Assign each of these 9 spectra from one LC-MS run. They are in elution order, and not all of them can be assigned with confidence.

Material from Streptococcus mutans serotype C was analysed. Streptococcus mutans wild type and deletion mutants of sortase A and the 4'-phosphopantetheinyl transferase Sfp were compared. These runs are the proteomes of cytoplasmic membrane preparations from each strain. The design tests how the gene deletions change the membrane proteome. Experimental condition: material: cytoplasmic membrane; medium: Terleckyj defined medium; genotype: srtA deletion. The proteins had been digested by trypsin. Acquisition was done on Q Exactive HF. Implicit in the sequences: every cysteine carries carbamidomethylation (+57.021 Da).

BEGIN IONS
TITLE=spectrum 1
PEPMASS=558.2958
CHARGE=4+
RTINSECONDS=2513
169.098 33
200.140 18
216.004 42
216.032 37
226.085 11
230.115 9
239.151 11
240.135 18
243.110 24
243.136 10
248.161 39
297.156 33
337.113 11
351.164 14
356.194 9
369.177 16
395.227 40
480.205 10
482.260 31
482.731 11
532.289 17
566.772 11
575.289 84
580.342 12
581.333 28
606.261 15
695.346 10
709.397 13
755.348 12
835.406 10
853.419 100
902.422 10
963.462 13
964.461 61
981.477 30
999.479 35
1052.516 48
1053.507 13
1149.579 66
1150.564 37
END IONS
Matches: {"QKEIVQQNLPAQGTYHFTK": "90%"}
Formula: C100H156N28O30 | Monoisotopic mass: 2229.1542 Da | Precursor error: -0.1 ppm | Order not fixed by the main ion series: Q1-L9, G13-T14, T18-K19
Peak labels:
y7: 853.419
y10^2: 575.289
y10: 1149.579
y8-NH3: 964.461
y9: 1052.516
y3: 395.227
y2: 248.161
PA internal: 169.098
PAQ internal: 297.156
b4-NH3: 482.260
y8: 981.477
b5-NH3: 581.333
QN internal: 243.110
b2-NH3: 240.135
y4: 532.289
b3-NH3: 369.177
y8-H2O: 963.462
b6-NH3: 709.397
b5-H2O: 580.342
b2-H2O: 239.151
y10-NH3^2: 566.772
y8-NH3^2: 482.731
y7-H2O: 835.406
y5: 695.346
EI internal: 243.136
VQQ internal: 356.194

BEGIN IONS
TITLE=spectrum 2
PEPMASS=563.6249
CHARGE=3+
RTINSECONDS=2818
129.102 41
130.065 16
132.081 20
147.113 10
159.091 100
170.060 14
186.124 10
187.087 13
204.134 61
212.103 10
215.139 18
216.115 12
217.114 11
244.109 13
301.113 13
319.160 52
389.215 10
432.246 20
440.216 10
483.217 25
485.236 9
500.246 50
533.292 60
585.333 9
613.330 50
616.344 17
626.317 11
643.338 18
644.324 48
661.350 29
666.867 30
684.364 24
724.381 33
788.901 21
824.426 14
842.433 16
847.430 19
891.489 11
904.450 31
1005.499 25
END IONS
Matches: {"KADGQLATGWQTIDGK": "99%"}
Formula: C73H117N21O25 | Monoisotopic mass: 1687.8529 Da | Precursor error: -0.0 ppm | Order not fixed by the main ion series: K1-Q5
Peak labels:
Imm-W: 159.091
y2: 204.134
y5: 533.292
y3: 319.160
b5: 500.246
b6: 613.330
y6-NH3: 644.324
y1-H2O: 129.102
y8: 904.450
y6: 661.350
b5-NH3: 483.217
y9: 1005.499
b7: 684.364
y4: 432.246
y7: 847.430
y6-H2O: 643.338
TI internal: 215.139
b9: 842.433
b9-H2O: 824.426
GW internal: 244.109
DGQ internal: 301.113
GW-CO internal: 216.115
y2-H2O: 186.124
y1: 147.113
a6: 585.333

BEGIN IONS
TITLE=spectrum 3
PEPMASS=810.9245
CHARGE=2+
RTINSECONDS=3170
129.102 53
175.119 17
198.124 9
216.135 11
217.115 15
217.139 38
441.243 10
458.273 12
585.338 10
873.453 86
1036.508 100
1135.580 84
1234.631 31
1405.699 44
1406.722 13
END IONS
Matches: {"SKGNVVYPEMLVER": "90%"}
Formula: C71H117N19O22S | Monoisotopic mass: 1619.8341 Da | Precursor error: +0.2 ppm | Taxon: Streptococcus mutans | Order not fixed by the main ion series: S1-K2, G3-N4, P8-E13
Peak labels:
y8: 1036.508
y7: 873.453
y9: 1135.580
y12: 1405.699
y10: 1234.631
y1: 175.119
b2: 216.135
b6: 585.338
b2-H2O: 198.124

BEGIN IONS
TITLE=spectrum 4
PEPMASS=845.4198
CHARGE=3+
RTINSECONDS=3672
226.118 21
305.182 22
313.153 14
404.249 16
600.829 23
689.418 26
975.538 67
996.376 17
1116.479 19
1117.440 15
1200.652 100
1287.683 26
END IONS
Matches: {"MTNNTGNTNVSLSPQSAQATIVSAK": "90%"}
Formula: C103H176N32O40S | Monoisotopic mass: 2533.2442 Da | Precursor error: -2.6 ppm | Taxon: Streptococcus mutans | Order not fixed by the main ion series: M1-L12, P14-Q15, S16-Q18, A19-I21, S23-K25
Peak labels:
y12: 1200.652
y10: 975.538
y7: 689.418
y13: 1287.683
y12^2: 600.829
y3: 305.182
PQ internal: 226.118
b11-H2O: 1116.479
y4: 404.249
b11-NH3: 1117.440

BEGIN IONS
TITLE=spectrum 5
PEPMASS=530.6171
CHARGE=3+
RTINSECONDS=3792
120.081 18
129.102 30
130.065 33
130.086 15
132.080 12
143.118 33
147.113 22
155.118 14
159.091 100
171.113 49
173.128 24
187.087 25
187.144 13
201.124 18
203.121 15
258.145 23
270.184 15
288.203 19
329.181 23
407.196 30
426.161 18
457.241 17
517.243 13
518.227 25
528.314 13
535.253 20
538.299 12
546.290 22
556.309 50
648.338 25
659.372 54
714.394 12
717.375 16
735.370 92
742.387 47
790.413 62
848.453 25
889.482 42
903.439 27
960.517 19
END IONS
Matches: {"KAQEVWLSLQMEK": "99%"}
Formula: C71H116N18O21S | Monoisotopic mass: 1588.8283 Da | Precursor error: +0.7 ppm | Taxon: Streptococcus mutans | Order not fixed by the main ion series: K1-E4, M11-E12
Peak labels:
Imm-W: 159.091
y6: 735.370
b5: 556.309
b6: 742.387
y1-H2O: 129.102
y3: 407.196
y7: 848.453
y5: 648.338
y4-NH3: 518.227
LS-CO internal: 173.128
y2-H2O: 258.145
SLQ internal: 329.181
y1: 147.113
y4: 535.253
LS internal: 201.124
b4: 457.241
y1-NH3: 130.086
y4-H2O: 517.243
a5: 528.314
a6: 714.394
b5-H2O: 538.299

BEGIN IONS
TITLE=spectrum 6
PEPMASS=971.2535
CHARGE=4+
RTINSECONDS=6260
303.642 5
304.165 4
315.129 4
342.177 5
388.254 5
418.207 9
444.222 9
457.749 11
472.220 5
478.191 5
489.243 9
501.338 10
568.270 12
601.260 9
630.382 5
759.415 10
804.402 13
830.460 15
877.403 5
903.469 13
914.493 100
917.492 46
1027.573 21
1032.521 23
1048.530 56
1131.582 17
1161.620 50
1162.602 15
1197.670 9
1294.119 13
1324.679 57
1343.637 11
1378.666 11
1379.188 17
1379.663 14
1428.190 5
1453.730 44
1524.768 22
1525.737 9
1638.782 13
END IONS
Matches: {"KISTSASEVEVTSDESTIEQIDHVVAVLPENQVLSK": "60%"}
Peak labels:
y8: 914.493
b10: 1032.521
b29-NH3^2: 1524.768
y9: 1027.573
b11: 1131.582
b8: 804.402
b9: 903.469
PENQV internal: 568.270
b26^2: 1378.666
y8^2: 457.749
y11: 1197.670
b27^2: 1428.190
NQV internal: 342.177

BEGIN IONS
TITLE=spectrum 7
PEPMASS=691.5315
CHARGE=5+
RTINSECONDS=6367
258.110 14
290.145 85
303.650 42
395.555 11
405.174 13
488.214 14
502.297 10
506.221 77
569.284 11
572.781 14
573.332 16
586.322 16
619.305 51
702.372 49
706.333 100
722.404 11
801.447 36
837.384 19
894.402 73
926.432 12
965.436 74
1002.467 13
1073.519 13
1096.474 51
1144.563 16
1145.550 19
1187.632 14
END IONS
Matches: {"IKTENPGFDAALNTVQSSQADAVMAGMSITDDR": "90%"}
Formula: C143H233N41O54S2 | Monoisotopic mass: 3452.6188 Da | Precursor error: +0.7 ppm | Taxon: Streptococcus mutans | Order not fixed by the main ion series: I1-N5, P6-A10, L12-V23, D32-R33
Peak labels:
y6: 706.333
y2: 290.145
y4: 506.221
y9: 965.436
y8: 894.402
y10: 1096.474
y5: 619.305
y7: 837.384
b5: 586.322
b11: 1144.563
DAA internal: 258.110
b11^2: 572.781
y4-H2O: 488.214
b10: 1073.519
y3: 405.174
b5-NH3: 569.284

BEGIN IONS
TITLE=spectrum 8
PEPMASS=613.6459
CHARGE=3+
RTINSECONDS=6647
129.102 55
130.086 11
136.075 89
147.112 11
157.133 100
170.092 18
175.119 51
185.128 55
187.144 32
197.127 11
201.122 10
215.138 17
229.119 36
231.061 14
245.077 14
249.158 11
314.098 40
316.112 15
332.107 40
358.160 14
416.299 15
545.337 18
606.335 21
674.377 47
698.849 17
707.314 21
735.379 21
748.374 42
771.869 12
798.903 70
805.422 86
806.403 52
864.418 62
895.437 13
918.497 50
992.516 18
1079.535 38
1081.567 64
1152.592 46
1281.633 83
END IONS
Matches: {"IDDTIEAYIMEEIKR": "99%"}
Formula: C80H131N19O28S | Monoisotopic mass: 1837.9132 Da | Precursor error: +1.5 ppm | Taxon: Streptococcus mutans | Order not fixed by the main ion series: I1-D2, D3-I5, I13-K14
Peak labels:
Imm-Y: 136.075
y6: 805.422
y10: 1281.633
y8: 1081.567
y1: 175.119
y7: 918.497
y5: 674.377
y9: 1152.592
DDT internal: 332.107
DDT-H2O internal: 314.098
b2: 229.119
TI-CO internal: 187.144
y4: 545.337
TI internal: 215.138
y3: 416.299
DD internal: 231.061
TI-H2O internal: 197.127
a2: 201.122
Looks chimeric with: AIIDEAFSKEEFAAAAR/3 at m/z 613.65, with b2 185.128, y6 606.335, y7 735.379, y8 864.418, y9 992.516, y10 1079.535

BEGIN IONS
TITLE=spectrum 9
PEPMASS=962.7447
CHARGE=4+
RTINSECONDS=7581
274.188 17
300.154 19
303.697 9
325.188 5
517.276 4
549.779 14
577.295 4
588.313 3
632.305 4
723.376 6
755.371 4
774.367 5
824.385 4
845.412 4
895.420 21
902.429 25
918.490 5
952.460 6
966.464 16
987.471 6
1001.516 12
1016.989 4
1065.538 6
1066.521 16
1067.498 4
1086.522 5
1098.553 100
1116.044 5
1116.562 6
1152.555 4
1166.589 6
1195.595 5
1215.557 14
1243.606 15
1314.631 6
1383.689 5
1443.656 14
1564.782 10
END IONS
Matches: {"GELIFTAADIKGYANPQVSGYLGVWVPVGAAADQDVR": "90%"}
Formula: C175H267N45O53 | Monoisotopic mass: 3846.9581 Da | Precursor error: -2.2 ppm | Order not fixed by the main ion series: G1-L3, I4-N15, P16-V24, W25-V26, Q34-D35, V36-R37
Peak labels:
y11: 1098.553
y9: 902.429
b3: 300.154
y2: 274.188
y11^2: 549.779
y10: 1001.516
b15: 1564.782
y13: 1383.689
PQV internal: 325.188
y7: 774.367
y4: 517.276
y5: 632.305
y8: 845.412